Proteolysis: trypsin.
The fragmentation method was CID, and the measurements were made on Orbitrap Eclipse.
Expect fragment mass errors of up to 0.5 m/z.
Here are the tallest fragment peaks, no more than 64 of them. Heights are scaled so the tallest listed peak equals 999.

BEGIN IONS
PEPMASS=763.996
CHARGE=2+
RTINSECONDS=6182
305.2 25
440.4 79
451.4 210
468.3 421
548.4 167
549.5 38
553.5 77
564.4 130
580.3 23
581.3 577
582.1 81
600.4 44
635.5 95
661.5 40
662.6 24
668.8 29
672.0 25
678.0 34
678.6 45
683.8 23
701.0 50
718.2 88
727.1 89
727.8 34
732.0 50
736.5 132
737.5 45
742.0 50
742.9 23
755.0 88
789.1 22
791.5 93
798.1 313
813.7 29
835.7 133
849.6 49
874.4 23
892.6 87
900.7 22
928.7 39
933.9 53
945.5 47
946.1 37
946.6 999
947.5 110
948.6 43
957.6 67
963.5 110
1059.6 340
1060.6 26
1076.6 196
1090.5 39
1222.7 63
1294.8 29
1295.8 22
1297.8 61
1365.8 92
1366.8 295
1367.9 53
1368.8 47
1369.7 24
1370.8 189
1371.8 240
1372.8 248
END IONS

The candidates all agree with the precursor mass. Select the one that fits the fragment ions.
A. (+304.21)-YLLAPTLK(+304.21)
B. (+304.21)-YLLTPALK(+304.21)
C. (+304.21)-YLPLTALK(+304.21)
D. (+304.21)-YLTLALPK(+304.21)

The answer is C.

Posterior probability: 99%
Peak labels:
440.4 → a1+
451.4 → y1+
468.3 → b1+
553.5 → a2+
564.4 → y2+
581.3 → b2+
635.5 → y3+
736.5 → y4+
737.5 → y4+ 13C
755.0 → p-H2O++
791.5 → b4+
849.6 → y5+
892.6 → b5+
928.7 → y6-H2O+
946.6 → y6+
947.5 → y6+ 13C
963.5 → b6+
1059.6 → y7+
1060.6 → y7+ 13C
1076.6 → b7+